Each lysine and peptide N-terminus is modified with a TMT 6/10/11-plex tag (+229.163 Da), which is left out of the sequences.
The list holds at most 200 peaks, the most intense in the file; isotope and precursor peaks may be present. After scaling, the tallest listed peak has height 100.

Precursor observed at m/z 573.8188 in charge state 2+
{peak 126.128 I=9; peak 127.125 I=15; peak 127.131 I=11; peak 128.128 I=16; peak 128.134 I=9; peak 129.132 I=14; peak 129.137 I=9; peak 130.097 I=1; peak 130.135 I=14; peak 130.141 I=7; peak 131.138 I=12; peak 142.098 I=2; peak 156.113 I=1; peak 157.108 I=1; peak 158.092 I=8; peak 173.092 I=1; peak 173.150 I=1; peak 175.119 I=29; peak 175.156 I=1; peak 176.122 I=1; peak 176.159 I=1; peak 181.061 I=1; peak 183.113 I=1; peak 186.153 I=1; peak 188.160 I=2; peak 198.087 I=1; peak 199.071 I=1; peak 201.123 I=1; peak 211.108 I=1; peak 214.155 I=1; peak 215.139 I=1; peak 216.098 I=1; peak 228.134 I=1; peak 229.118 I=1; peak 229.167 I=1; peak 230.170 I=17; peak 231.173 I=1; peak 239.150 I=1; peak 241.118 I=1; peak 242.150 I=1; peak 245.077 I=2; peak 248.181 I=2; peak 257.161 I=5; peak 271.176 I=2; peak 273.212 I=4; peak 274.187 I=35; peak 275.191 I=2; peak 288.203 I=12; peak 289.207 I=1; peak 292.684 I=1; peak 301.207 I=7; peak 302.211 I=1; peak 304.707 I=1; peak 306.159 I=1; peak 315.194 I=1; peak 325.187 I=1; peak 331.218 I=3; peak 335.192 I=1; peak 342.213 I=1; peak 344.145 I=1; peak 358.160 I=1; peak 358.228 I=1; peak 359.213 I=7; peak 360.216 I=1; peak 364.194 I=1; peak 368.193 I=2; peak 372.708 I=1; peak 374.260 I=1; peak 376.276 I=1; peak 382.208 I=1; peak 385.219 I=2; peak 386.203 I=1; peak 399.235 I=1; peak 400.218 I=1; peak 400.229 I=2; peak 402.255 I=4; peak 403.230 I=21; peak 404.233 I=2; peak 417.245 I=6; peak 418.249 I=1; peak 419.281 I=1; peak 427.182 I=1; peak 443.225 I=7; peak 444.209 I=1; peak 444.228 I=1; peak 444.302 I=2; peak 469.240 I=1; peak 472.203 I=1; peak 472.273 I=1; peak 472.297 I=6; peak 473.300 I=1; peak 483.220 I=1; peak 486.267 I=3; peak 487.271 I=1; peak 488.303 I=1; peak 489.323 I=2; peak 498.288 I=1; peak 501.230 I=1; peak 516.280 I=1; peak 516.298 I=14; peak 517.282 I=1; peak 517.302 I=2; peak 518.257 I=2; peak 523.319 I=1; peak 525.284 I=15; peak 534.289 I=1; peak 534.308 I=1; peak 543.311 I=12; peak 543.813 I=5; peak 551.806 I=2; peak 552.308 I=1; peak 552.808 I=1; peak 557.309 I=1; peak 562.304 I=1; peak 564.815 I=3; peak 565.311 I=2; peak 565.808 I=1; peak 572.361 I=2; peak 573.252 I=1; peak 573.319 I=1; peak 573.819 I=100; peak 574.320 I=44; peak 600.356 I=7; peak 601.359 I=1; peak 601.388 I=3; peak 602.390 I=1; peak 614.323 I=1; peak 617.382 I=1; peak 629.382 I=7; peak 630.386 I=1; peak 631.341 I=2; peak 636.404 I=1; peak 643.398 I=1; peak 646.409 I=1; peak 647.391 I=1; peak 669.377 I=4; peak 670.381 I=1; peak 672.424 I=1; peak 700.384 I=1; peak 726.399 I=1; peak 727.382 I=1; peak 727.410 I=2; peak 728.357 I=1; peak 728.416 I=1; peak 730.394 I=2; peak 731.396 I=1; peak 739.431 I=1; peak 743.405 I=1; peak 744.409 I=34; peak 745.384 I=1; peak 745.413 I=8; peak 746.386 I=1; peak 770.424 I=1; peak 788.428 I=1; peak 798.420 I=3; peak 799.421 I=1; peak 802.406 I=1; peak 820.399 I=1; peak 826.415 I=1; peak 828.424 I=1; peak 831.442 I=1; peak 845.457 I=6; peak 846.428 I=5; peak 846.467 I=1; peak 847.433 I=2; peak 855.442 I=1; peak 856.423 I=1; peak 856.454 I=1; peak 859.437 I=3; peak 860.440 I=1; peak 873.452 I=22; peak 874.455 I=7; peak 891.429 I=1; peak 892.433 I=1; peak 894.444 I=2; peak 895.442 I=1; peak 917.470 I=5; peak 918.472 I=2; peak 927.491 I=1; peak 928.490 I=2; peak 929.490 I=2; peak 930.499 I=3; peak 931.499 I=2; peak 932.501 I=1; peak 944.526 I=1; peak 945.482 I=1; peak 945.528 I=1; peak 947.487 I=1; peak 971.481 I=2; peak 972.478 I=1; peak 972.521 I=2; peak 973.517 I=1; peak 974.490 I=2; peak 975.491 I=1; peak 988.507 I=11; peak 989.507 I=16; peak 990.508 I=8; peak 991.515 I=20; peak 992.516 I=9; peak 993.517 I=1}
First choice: ATNLDEVR
Confidence: very strong
Also possible: none found
Modified residues: only the fixed ones
Calculated monoisotopic mass: 1145.6243 Da
Error: -1.1 ppm
Matched intensity: 68%
Cleavages seen: 7 of 7
Neutral mass: 1145.623 Da
Residues whose order the peaks leave open: none
Fragment annotation: 126.128 tag reporter, 127.125 tag reporter, 127.131 tag reporter, 128.128 tag reporter, 128.134 tag reporter, 129.132 tag reporter, 129.137 tag reporter, 130.135 tag reporter, 130.141 tag reporter, 131.138 tag reporter, 157.108 y1-H2O, 158.092 y1-NH3, 175.119 y1, 176.122 y1 13C, 198.087 internal-TN-H2O, 201.123 internal-LD-CO, 216.098 internal-TN, 228.134 internal-NL, 229.118 internal-LD, 230.170 intact tag, 231.173 intact tag 13C, 245.077 internal-DE, 257.161 y2-NH3, 273.212 a1, 274.187 y2, 275.191 y2 13C, 301.207 b1, 302.211 b1 13C, 344.145 internal-DEV, 358.160 internal-LDE, 364.194 y6-H2O^2, 374.260 a2, 385.219 y3-H2O, 386.203 y3-NH3, 402.255 b2, 403.230 y3, 404.233 y3 13C, 444.209 internal-TNLD, 472.203 internal-NLDE, 488.303 a3, 498.288 b3-H2O, 501.230 y4-NH3, 516.298 b3, 517.302 b3 13C, 518.257 y4, 564.815 prec-H2O^2, 565.311 prec-H2O^2 13C, 565.808 prec-H2O^2 13C2, 573.819 prec^2, 574.320 prec^2 13C, 601.388 a4, 602.390 a4 13C, 629.382 b4, 630.386 b4 13C, 631.341 y5, 726.399 b5-H2O, 727.382 b5-NH3, 728.357 y6-NH3, 744.409 b5, 745.384 y6, 745.413 b5 13C, 746.386 y6 13C, 828.424 y7-H2O, 845.457 a6, 846.428 y7, 846.467 a6 13C, 847.433 y7 13C, 855.442 b6-H2O, 856.423 b6-NH3, 873.452 b6, 874.455 b6 13C, 944.526 a7, 945.528 a7 13C, 972.521 b7, 973.517 b7 13C

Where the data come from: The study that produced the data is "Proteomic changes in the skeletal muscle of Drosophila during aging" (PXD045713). Origin (species): Drosophila melanogaster. Sample details: run type: fraction series; strain: w1118; material: thorax (skeletal muscle), male; mixed conditions: age 1 week and 8 weeks; fraction: 1. The enzyme used for digestion was trypsin. MS2 spectra: HCD, acquired on Orbitrap Fusion.